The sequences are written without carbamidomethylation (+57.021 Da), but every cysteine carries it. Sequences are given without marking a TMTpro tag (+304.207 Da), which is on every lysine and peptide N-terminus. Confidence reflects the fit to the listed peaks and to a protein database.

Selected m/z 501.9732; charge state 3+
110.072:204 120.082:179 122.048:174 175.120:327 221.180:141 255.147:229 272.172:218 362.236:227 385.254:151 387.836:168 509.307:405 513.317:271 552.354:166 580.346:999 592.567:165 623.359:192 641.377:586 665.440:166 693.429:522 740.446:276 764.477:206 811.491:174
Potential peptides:
1) GFALAVQQLPR (high, 99%)
Modified residues: only the fixed ones; Elemental formula: C63[13C]7H115N17[15N]2O17; Precursor error: +5.6 ppm; Share of listed intensity explained: 80%; Bond coverage: 10 of 10; Source protein: Cytoplasmic dynein 2 intermediate chain 2 (Dync2i2, Q5U4F6); Location: 312-322; Taxon: Mus musculus; Observed mass: 1502.898 Da; Residues whose order the peaks leave open: none
Annotation:
| m/z | ion |
|---|---|
| 580.346 | b3 |
| 641.377 | y5 |
| 693.429 | b4 |
| 509.307 | b2 |
| 175.120 | y1 |
| 740.446 | y6 |
| 513.317 | y4 |
| 255.147 | y2-NH3 |
| 362.236 | b1 |
| 272.172 | y2 |
| 764.477 | b5 |
| 120.082 | imm. F |
| 811.491 | y7 |
| 552.354 | a3 |
| 385.254 | y3 |

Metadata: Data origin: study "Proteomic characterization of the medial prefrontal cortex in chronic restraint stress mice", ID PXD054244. Material from Mus musculus was analysed. Proteolytic enzyme: trypsin. Spectrometer: Orbitrap Fusion Lumos.